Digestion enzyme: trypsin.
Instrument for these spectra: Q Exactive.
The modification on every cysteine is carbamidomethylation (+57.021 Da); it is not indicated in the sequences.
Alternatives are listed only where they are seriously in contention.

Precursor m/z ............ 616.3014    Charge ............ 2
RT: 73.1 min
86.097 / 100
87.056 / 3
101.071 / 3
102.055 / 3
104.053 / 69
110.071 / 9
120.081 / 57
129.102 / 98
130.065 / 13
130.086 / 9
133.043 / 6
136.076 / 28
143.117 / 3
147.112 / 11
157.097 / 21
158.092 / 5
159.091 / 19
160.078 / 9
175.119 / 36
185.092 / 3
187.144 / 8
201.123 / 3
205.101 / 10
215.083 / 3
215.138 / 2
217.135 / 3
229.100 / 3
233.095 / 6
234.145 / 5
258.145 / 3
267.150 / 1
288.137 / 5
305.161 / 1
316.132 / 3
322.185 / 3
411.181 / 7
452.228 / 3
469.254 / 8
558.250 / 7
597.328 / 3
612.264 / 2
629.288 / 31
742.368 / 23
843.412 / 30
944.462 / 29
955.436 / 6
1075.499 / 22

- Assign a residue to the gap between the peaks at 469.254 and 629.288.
  The gap is 160.034, which matches cysteine (C) with carbamidomethylation, residue mass 160.031.

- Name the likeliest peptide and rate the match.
  GVMTTLCFFR, high, 99%

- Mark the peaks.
  86.097 → immonium L/I
104.053 → immonium M
120.081 → immonium F
129.102 → a2
133.043 → immonium C(cam)
157.097 → b2
158.092 → y1-NH3
175.119 → y1
187.144 → internal TL-CO
205.101 → internal MT-CO
215.083 → internal MT-H2O
215.138 → internal TL
233.095 → internal MT
288.137 → b3
305.161 → y2-NH3
322.185 → y2
452.228 → y3-NH3
469.254 → y3
612.264 → y4-NH3
629.288 → y4
742.368 → y5
843.412 → y6
944.462 → y7
1075.499 → y8

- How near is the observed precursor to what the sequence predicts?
  That is an error of -0.6 ppm, since the calculated m/z is 616.3017.

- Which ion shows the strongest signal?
  m/z 86.097 is identified as immonium L/I, representing the immonium ion of leucine or isoleucine.

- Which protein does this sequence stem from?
  Inorganic phosphate transporter 1-1 (PHT1-1, Q8VYM2), residues 125 to 134; the same sequence is also encoded elsewhere (other genes: 9).

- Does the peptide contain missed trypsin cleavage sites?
  There are none.